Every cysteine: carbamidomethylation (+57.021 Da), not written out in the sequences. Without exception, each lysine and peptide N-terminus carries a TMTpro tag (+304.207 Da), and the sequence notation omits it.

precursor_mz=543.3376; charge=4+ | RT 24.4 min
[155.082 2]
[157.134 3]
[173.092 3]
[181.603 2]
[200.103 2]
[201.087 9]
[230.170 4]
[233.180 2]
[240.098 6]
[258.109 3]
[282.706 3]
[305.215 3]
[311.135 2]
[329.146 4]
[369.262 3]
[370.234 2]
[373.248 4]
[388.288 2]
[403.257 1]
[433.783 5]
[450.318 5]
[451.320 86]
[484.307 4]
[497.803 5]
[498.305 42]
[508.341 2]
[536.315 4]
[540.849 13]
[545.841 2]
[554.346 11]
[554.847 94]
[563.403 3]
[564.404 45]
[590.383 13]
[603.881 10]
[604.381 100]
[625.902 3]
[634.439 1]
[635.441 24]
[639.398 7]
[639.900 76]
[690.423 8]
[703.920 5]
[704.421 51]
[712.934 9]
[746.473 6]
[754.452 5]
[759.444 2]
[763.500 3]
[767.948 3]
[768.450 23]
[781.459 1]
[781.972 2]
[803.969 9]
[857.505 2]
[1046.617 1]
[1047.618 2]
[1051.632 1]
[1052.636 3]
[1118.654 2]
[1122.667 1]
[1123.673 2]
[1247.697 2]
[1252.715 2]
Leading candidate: KEELVAEQALK [uncertain]; else KEELVAEQAIK [uncertain]
Peaks accounted for for the first candidate: 173.09 [internal-AE-CO] | 200.10 [internal-QA] | 201.09 [internal-AE] | 240.10 [internal-EQ-H2O] | 258.11 [internal-EQ] | 282.71 [y2(2+)] | 305.22 [intact tag] | 311.14 [internal-AEQ-H2O] | 329.15 [internal-AEQ] | 369.26 [b1(2+)] | 433.78 [b2(2+)] | 451.32 [y1] | 498.31 [b3(2+)] | 545.84 [b4-H2O(2+)] | 554.85 [b4(2+)] | 564.40 [y2] | 604.38 [b5(2+)] | 635.44 [y3] | 639.90 [b6(2+)] | 704.42 [b7(2+)] | 746.47 [y4-NH3] | 759.44 [b8-H2O(2+)] | 763.50 [y4] | 768.45 [b8(2+)] | 803.97 [b9(2+)]

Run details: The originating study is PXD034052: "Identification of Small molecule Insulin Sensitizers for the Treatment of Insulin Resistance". The origin of the sample is Mus musculus. Sample conditions: multiplex: pooled TMTpro-16plex channels of mixed experimental conditions. The proteins had been digested by trypsin. Instrument and fragmentation method: Orbitrap Eclipse, HCD.